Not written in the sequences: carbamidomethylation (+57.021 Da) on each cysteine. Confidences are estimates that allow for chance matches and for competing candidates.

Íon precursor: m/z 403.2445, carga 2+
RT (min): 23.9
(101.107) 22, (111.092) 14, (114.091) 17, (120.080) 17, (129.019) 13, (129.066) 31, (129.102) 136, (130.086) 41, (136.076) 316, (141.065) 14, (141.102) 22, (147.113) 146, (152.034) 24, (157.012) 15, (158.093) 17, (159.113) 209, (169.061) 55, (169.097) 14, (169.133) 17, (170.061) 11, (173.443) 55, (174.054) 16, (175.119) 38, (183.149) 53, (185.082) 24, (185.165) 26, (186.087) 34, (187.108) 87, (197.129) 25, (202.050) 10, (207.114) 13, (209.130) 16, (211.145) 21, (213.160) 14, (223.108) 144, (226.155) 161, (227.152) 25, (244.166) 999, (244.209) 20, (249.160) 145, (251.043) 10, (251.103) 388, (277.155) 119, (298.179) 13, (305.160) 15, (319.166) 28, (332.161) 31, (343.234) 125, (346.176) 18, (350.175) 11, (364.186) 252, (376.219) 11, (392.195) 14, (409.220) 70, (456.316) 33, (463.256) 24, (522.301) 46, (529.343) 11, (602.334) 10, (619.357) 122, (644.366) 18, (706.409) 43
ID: VSYIVPK [confident, 99%]
Modifications: none
Formula: C39H64N8O10
Calculated monoisotopic mass: 804.4745 Da
Bonds covered: 6 of 6
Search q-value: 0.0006
Protein match: TonB-dependent receptor plug domain protein (HMPREF0397_0113, D5RA78)
Organism: Fusobacterium nucleatum
Neutral mass: 804.474 Da
Residues the ladder does not order: none
Ions assigned:
- y2+, 244.166
- internal SY, 251.103
- imm(Y), 136.076
- internal SYI, 364.186
- a2+, 159.113
- y2-H2O+, 226.155
- y1+, 147.113
- internal YI-CO, 249.160
- internal SY-CO, 223.108
- y1-H2O+, 129.102
- y3+, 343.234
- internal YI, 277.155
- b2+, 187.108
- y6+, 706.409
- y1-NH3+, 130.086
- y4+, 456.316
- b3-H2O+, 332.161
- internal IV-CO, 185.165
- internal VP, 197.129
- b4+, 463.256
- imm(K), 101.107
- internal SYI-H2O, 346.176
- internal VP-CO, 169.133
- b2-H2O+, 169.097
- internal IV, 213.160

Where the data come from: Sample species: Fusobacterium nucleatum subsp. nucleatum ATCC 23726. The sample: strain: ATCC 23726. Digestion enzyme: trypsin. Instrument: Orbitrap Fusion, HCD.